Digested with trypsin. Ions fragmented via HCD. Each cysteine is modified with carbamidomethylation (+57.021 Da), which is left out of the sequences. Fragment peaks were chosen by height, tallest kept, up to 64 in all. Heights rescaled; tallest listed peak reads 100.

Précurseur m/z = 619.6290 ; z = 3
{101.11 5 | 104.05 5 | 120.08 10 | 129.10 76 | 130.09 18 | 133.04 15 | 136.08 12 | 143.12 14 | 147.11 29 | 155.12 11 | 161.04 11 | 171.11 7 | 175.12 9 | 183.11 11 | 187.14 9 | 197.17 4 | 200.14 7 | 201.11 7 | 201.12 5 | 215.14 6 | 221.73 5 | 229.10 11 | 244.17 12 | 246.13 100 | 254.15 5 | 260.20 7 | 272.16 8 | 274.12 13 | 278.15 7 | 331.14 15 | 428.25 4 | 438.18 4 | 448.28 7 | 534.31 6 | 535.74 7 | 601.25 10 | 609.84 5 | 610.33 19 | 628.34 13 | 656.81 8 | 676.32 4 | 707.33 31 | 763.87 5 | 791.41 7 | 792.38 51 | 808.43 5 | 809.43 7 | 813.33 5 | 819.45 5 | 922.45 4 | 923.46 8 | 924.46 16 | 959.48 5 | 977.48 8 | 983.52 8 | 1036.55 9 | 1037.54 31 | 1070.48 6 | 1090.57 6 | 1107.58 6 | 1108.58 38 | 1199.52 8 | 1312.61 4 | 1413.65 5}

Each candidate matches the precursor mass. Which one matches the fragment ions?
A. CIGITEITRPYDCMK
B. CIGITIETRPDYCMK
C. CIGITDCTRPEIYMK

Candidate B: CIGITIETRPDYCMK. b and y ion matches: 14 for A, 16 for B and 11 for C.

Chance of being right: 99%
Peak assignments:
  101.11 imm K
  104.05 imm M
  129.10 y1-H2O
  130.09 y1-NH3
  133.04 a1
  136.08 imm Y
  143.12 internal IG-CO
  147.11 y1
  171.11 internal IG
  187.14 internal IT-CO
  215.14 internal IT
  246.13 a2
  254.15 internal GIT-H2O
  272.16 internal GIT
  274.12 b2
  278.15 y2
  331.14 b3
  438.18 y3
  535.74 y8 2+
  601.25 y4
  656.81 y10 2+
  707.33 y11 2+
  763.87 y12 2+
  792.38 y13 2+
  813.33 y6
  1070.48 y8
  1199.52 y9
  1312.61 y10
  1413.65 y11